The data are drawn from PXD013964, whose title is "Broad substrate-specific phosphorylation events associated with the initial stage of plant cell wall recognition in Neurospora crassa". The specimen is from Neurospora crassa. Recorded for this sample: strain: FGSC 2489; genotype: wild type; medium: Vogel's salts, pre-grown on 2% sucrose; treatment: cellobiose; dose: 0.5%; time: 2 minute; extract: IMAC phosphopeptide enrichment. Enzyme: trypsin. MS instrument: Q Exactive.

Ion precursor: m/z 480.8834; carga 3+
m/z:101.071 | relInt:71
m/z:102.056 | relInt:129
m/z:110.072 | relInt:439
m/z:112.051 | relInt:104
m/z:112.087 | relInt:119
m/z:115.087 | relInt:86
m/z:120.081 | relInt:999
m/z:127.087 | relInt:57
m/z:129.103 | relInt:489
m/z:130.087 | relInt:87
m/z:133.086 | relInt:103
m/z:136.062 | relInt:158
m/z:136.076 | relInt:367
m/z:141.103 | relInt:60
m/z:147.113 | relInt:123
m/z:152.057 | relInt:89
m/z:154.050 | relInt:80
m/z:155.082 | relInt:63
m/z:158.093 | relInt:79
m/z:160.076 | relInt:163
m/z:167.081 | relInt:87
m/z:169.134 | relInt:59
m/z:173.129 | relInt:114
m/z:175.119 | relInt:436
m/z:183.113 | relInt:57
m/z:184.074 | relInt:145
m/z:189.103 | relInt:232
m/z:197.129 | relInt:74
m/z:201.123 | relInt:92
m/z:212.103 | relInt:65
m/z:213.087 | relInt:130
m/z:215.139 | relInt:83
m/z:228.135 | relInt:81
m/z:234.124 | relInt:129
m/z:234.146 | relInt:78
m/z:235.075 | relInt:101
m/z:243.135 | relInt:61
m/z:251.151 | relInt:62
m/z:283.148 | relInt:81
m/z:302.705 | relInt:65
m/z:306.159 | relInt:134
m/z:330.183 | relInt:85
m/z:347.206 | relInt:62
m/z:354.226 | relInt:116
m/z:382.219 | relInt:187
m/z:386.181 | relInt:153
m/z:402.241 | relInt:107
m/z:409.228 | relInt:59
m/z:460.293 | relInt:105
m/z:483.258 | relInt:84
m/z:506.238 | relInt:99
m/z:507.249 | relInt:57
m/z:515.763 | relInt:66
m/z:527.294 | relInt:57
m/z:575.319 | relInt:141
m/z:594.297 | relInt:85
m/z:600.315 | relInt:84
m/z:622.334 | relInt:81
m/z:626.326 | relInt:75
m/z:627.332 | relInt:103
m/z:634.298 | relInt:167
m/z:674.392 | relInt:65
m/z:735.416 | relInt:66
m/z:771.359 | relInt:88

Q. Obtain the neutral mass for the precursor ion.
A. Evaluating 3 × (m/z − 1.00728) gives 1439.628 Da.

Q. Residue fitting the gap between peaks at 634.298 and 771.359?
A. That is a gap of 137.061, so it matches histidine (H) (residue mass 137.059).

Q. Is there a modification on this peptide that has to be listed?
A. Yes, the peptide bears phosphorylation on S1.

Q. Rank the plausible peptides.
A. S[Phospho]FIELHQAEMR
Confidence: almost certain

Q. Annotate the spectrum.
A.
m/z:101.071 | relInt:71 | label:Q immonium
m/z:102.056 | relInt:129 | label:E immonium
m/z:110.072 | relInt:439 | label:H immonium
m/z:112.051 | relInt:104 | label:?
m/z:112.087 | relInt:119 | label:R-NH3 immonium
m/z:115.087 | relInt:86 | label:?
m/z:120.081 | relInt:999 | label:F immonium
m/z:127.087 | relInt:57 | label:?
m/z:129.103 | relInt:489 | label:?
m/z:130.087 | relInt:87 | label:?
m/z:133.086 | relInt:103 | label:?
m/z:136.062 | relInt:158 | label:?
m/z:136.076 | relInt:367 | label:?
m/z:141.103 | relInt:60 | label:?
m/z:147.113 | relInt:123 | label:?
m/z:152.057 | relInt:89 | label:?
m/z:154.050 | relInt:80 | label:?
m/z:155.082 | relInt:63 | label:?
m/z:158.093 | relInt:79 | label:y1-NH3
m/z:160.076 | relInt:163 | label:?
m/z:167.081 | relInt:87 | label:?
m/z:169.134 | relInt:59 | label:?
m/z:173.129 | relInt:114 | label:?
m/z:175.119 | relInt:436 | label:y1
m/z:183.113 | relInt:57 | label:?
m/z:184.074 | relInt:145 | label:?
m/z:189.103 | relInt:232 | label:?
m/z:197.129 | relInt:74 | label:?
m/z:201.123 | relInt:92 | label:?
m/z:212.103 | relInt:65 | label:?
m/z:213.087 | relInt:130 | label:?
m/z:215.139 | relInt:83 | label:?
m/z:228.135 | relInt:81 | label:?
m/z:234.124 | relInt:129 | label:?
m/z:234.146 | relInt:78 | label:?
m/z:235.075 | relInt:101 | label:?
m/z:243.135 | relInt:61 | label:?
m/z:251.151 | relInt:62 | label:?
m/z:283.148 | relInt:81 | label:?
m/z:302.705 | relInt:65 | label:?
m/z:306.159 | relInt:134 | label:y2
m/z:330.183 | relInt:85 | label:b3-H3PO4
m/z:347.206 | relInt:62 | label:?
m/z:354.226 | relInt:116 | label:?
m/z:382.219 | relInt:187 | label:?
m/z:386.181 | relInt:153 | label:y6^2
m/z:402.241 | relInt:107 | label:?
m/z:409.228 | relInt:59 | label:?
m/z:460.293 | relInt:105 | label:?
m/z:483.258 | relInt:84 | label:?
m/z:506.238 | relInt:99 | label:y4
m/z:507.249 | relInt:57 | label:y8^2
m/z:515.763 | relInt:66 | label:?
m/z:527.294 | relInt:57 | label:?
m/z:575.319 | relInt:141 | label:?
m/z:594.297 | relInt:85 | label:?
m/z:600.315 | relInt:84 | label:?
m/z:622.334 | relInt:81 | label:?
m/z:626.326 | relInt:75 | label:?
m/z:627.332 | relInt:103 | label:?
m/z:634.298 | relInt:167 | label:y5
m/z:674.392 | relInt:65 | label:?
m/z:735.416 | relInt:66 | label:?
m/z:771.359 | relInt:88 | label:y6

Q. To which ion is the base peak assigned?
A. For m/z 120.081, the assignment is F immonium: the immonium ion of phenylalanine.

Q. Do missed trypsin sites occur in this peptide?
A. No missed cleavages.

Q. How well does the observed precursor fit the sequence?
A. Compared with the calculated m/z (480.8829), the error amounts to +1.1 ppm.